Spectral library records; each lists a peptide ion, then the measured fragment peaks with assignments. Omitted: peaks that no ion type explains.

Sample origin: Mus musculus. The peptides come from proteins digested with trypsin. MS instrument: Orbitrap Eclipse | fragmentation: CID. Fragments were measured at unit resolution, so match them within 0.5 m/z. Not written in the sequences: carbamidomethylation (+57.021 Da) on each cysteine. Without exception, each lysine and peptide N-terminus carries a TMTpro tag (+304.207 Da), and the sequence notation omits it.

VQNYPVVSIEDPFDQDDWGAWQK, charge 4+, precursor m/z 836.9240
{1021.33, 100} (y14^2+)
{899.31, 59} (y12^2+)
{809.54, 51} (b4)
{579.51, 37} (y2)
{956.47, 36} (y13^2+)
{1291.03, 33} (b20^2+)
{451.52, 30} (y1)
{553.03, 26} (b7^2+)
{1121.38, 23} (y16^2+)
{1104.73, 22} (b7)
{1005.63, 22} (b6)
{1105.71, 15} (b7 isotope)
{810.58, 13} (b4 isotope)
{765.48, 13} (y3)
{1173.76, 11} (b8-H2O)
{503.45, 11} (b6^2+)
{646.45, 10} (b3)
{1077.46, 10} (y15^2+)
{1012.46, 9} (y14-NH3^2+ or y14-H2O^2+)
{1170.95, 9} (y17^2+)
{1226.98, 8} (b18^2+)
{1268.89, 7} (y19^2+)
{1006.65, 6} (b6 isotope)
{766.57, 5} (y3 isotope)
{580.54, 5} (y2 isotope)
{1191.67, 4} (b8)
{1548.91, 4} (b11)
{775.12, 3} (b11^2+)
{404.32, 3} (b1)
{1433.99, 3} (b10)
{1079.62, 3} (y6)
{1434.82, 3} (b10 isotope)
{1255.16, 2} (b19^2+)
{1192.56, 2} (b8 isotope)
Probability: 0.99

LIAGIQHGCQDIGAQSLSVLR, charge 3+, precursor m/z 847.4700
{749.69, 100} (b11^2+)
{930.66, 52} (y9)
{806.27, 39} (b12^2+)
{900.68, 38} (b6)
{1043.60, 31} (y10)
{1503.86, 30} (y14)
{820.88, 25} (y15^2+)
{1504.80, 23} (y14 isotope)
{931.70, 20} (y9 isotope)
{934.18, 20} (b15^2+)
{772.53, 18} (b5)
{659.38, 16} (b4)
{1044.69, 15} (y10 isotope)
{1158.61, 15} (y11)
{802.68, 13} (y7)
{773.68, 12} (b5 isotope)
{418.48, 12} (b1)
{901.59, 10} (b6 isotope)
{1286.72, 10} (y12)
{519.38, 10} (b7^2+)
{531.47, 9} (b2)
{834.82, 9} (b13^2+)
{1446.76, 9} (y13)
{474.27, 8} (y4)
{1005.55, 8} (y19^2+)
{1447.92, 8} (y13 isotope)
{870.09, 8} (b14^2+)
{674.58, 8} (y6)
{1287.70, 7} (y12 isotope)
{1062.13, 7} (y20^2+)
{1037.61, 7} (b7)
{970.04, 6} (y18^2+)
{1640.94, 5} (y15)
{660.40, 5} (b4 isotope)
{885.00, 5} (y16^2+)
{873.48, 4} (y8)
{675.52, 4} (y6 isotope)
Probability: 0.99